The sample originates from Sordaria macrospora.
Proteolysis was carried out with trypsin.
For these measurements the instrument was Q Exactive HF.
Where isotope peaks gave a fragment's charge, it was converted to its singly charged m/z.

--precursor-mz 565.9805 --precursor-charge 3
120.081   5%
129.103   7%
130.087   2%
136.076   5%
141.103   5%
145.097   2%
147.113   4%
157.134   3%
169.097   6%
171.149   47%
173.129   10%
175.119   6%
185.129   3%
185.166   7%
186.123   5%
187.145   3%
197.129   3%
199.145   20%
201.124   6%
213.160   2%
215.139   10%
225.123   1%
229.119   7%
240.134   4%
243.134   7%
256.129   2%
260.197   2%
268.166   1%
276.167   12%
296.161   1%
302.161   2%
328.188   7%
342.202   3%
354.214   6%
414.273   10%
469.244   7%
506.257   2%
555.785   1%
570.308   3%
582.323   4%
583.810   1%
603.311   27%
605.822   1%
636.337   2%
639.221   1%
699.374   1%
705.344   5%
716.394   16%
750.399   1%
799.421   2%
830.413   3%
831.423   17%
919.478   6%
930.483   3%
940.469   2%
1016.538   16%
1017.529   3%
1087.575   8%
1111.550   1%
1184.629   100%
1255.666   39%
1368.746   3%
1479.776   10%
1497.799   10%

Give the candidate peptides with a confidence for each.
1. VVEIAPAK[+57.0215]DLPTETR - 0.90

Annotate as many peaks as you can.
internal-AP-CO	141.103
internal-IA-CO	157.134
internal-AP	169.097
a2	171.149
y1	175.119
internal-IA	185.129
b2	199.145
internal-VE-CO	201.124
internal-EI-CO	215.139
internal-EI-H2O	225.123
internal-VE	229.119
internal-APA	240.134
internal-EI	243.134
y2	276.167
y5^2+	302.161
b3	328.188
internal-VEI	342.202
internal-PAK[+57.0215]	354.214
internal-PAK[+57.0215]D	469.244
y4	506.257
internal-PAK[+57.0215]DL	582.323
y10-H2O^2+	583.810
y5	603.311
y6-NH3	699.374
y6	716.394
y7	831.423
y8	1016.538
y9	1087.575
y10	1184.629
y11	1255.666
y12	1368.746
y13-H2O	1479.776
y13	1497.799

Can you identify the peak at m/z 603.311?
m/z 603.311: y5, the last 5 residues (PTETR), charge 1+.